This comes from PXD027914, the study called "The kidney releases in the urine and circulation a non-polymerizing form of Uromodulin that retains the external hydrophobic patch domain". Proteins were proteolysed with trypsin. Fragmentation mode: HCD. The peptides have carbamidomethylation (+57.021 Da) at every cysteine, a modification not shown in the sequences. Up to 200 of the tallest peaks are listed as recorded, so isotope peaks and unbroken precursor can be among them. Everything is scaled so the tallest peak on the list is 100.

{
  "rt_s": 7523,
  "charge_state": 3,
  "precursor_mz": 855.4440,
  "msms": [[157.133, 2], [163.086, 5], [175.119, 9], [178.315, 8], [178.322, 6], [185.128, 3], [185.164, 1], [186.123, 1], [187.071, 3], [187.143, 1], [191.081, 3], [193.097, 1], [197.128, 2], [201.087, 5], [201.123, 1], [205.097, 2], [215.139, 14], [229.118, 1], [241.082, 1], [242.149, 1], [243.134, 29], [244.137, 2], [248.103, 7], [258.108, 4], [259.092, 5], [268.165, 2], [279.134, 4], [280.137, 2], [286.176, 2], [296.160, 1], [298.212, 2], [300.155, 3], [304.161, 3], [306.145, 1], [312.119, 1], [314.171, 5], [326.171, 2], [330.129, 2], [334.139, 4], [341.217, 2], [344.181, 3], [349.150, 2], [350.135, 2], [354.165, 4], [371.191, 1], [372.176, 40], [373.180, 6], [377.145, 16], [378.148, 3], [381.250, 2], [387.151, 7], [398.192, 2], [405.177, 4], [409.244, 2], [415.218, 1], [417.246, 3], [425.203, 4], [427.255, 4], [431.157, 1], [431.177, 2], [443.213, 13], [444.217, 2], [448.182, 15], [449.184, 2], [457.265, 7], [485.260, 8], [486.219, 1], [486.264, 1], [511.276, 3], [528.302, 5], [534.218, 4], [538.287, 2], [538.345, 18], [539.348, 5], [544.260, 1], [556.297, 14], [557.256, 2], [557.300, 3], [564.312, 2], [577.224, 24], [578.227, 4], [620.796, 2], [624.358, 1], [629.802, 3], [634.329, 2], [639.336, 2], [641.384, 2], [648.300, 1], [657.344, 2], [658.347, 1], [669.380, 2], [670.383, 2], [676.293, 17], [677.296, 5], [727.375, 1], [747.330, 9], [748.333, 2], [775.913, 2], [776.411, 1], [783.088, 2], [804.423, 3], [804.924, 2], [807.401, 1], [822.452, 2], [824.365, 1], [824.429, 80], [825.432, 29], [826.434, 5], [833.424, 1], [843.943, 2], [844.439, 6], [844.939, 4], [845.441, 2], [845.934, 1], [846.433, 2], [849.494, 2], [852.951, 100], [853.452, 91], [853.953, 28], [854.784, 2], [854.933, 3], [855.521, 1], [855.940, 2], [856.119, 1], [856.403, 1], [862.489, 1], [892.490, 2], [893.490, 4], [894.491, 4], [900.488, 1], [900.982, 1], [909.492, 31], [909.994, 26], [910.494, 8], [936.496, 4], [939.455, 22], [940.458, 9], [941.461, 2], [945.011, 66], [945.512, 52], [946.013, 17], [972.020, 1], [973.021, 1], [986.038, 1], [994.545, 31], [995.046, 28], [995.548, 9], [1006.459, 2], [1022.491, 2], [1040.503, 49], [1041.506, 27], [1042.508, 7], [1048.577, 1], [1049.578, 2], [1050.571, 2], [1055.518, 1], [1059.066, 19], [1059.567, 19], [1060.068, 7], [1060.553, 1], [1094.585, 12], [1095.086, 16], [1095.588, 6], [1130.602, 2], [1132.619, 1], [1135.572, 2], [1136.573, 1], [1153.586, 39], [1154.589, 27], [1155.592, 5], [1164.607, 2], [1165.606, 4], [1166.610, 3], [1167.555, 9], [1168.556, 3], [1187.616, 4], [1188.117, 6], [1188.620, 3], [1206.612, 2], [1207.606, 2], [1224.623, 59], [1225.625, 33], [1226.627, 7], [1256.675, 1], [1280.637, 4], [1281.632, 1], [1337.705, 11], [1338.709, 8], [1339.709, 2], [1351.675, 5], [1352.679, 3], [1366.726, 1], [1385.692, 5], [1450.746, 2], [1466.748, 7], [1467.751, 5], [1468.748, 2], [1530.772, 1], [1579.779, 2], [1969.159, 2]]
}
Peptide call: (+43.01)-FGEAEVALPGGCAIGSRPVDLHIR [probable]
Calculated mass: 2563.2965 Da
Mass error: +5.3 ppm
Matched intensity: 52%
Bonds covered: 13 of 23
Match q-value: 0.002
Explained peaks: 157.133 = int(AL-CO); 163.086 = a1; 175.119 = y1; 185.128 = int(AL); 187.071 = int(GE); 191.081 = b1; 197.128 = int(PV); 201.087 = int(EA); 201.123 = int(EV-CO); 229.118 = int(EV); 242.149 = int(AIG); 248.103 = b2; 258.108 = int(GEA); 268.165 = int(LPG); 300.155 = int(AEV); 312.119 = int(EAE-H2O); 330.129 = int(EAE); 349.150 = a3; 371.191 = int(AEVA); 377.145 = b3; 378.148 = b3+i; 381.250 = int(VALP); 387.151 = int(GEAE); 448.182 = b4; 449.184 = b4+i; 538.345 = y4; 539.348 = y4+i; 577.224 = b5; 578.227 = b5+i; 648.300 = a6; 676.293 = b6; 677.296 = b6+i; 747.330 = b7; 748.333 = b7+i; 775.913 = y14^2; 776.411 = y14^2+i; 804.423 = y15^2; 804.924 = y15^2+i; 843.943 = y16-H2O^2; 844.439 = y16-NH3^2; 844.939 = y16-NH3^2+i; 845.441 = y16-NH3^2+2i; 849.494 = y7; 852.951 = y16^2; 853.452 = y16^2+i; 853.953 = y16^2+2i; 900.488 = y17-H2O^2; 900.982 = y17-H2O^2+i; 909.492 = y17^2; 909.994 = y17^2+i; 910.494 = y17^2+2i; 936.496 = y18-NH3^2; 939.455 = b9-H2O; 940.458 = b9-H2O+i; 941.461 = b9-H2O+2i; 945.011 = y18^2; 945.512 = y18^2+i; 946.013 = y18^2+2i; 986.038 = y19-NH3^2; 994.545 = y19^2; 995.046 = y19^2+i; 995.548 = y19^2+2i; 1059.066 = y20^2; 1059.567 = y20^2+i; 1060.068 = y20^2+2i; 1094.585 = y21^2; 1095.086 = y21^2+i; 1095.588 = y21^2+2i; 1132.619 = y10-NH3; 1187.616 = y23^2; 1188.117 = y23^2+i; 1188.620 = y23^2+2i